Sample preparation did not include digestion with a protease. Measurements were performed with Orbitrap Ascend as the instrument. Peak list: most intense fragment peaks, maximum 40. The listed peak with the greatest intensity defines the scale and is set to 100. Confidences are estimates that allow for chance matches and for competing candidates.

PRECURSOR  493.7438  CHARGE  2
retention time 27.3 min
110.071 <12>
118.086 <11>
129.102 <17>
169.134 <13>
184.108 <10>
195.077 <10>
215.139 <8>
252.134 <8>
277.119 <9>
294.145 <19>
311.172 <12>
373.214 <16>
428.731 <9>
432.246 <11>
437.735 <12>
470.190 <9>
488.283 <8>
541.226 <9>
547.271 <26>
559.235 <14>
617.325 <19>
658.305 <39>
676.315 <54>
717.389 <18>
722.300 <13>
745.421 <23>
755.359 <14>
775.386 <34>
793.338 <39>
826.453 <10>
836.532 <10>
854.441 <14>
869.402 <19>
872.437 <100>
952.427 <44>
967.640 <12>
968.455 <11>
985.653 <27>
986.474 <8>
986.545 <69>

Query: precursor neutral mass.
The expression (m/z − 1.00728) × 2 evaluates to 985.473 Da.

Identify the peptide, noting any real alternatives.
NPVEDKDAV (confidence 99%)

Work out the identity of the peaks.
118.09	y1+
184.11	a2+
195.08	b2-NH3+
294.15	b3-NH3+
311.17	b3+
432.25	y4+
547.27	y5+
658.31	y6-H2O+
676.32	y6+
775.39	y7+
869.40	b8+
872.44	y8+
986.47	parent+

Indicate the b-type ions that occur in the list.
b3 and b8.